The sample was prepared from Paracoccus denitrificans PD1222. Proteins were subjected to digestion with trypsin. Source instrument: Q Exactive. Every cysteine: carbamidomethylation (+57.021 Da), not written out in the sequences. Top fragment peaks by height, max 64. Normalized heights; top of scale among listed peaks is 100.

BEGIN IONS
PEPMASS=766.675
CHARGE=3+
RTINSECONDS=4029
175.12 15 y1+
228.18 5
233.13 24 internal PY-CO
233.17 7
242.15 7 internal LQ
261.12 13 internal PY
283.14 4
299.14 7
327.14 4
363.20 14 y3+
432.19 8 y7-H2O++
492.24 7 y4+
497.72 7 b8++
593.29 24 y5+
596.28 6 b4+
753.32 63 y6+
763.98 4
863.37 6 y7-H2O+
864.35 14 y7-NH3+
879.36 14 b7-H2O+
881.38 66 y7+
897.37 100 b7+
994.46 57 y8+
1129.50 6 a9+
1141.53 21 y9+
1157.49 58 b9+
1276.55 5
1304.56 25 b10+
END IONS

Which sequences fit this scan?
RYFEEGDPYFLQCTETSR [secure, 99%]

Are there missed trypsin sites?
Total missed: 1 (after R1).

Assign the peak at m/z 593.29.
m/z 593.29 is assigned as y5+, that is, the last 5 residues (TETSR), charge 1+.